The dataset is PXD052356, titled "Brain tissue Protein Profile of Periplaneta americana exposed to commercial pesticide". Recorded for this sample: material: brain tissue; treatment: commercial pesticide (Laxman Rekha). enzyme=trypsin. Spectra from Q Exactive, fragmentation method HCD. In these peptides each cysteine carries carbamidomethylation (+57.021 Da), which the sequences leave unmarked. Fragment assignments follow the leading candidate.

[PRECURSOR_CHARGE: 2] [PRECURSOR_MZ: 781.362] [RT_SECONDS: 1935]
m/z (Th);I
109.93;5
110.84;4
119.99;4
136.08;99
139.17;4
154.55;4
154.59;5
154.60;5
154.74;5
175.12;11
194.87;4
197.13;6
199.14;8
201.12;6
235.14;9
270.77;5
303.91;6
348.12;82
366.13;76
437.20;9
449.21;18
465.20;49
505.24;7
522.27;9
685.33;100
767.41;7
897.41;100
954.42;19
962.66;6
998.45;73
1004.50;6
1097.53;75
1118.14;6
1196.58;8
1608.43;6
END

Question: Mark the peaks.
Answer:
y1: 175.12
y4: 522.27
y5: 685.33
y7: 897.41
y7²⁺: 449.21
y8: 998.45
y9: 1097.53
y10: 1196.58
b3: 366.13
b4: 465.20
y4-NH3: 505.24
b3-H2O: 348.12
a4: 437.20
internal-VV: 199.14
internal-VT: 201.12
imm. Y: 136.08

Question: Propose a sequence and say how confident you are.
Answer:
1. DSYVVTPDYPSYR [confident]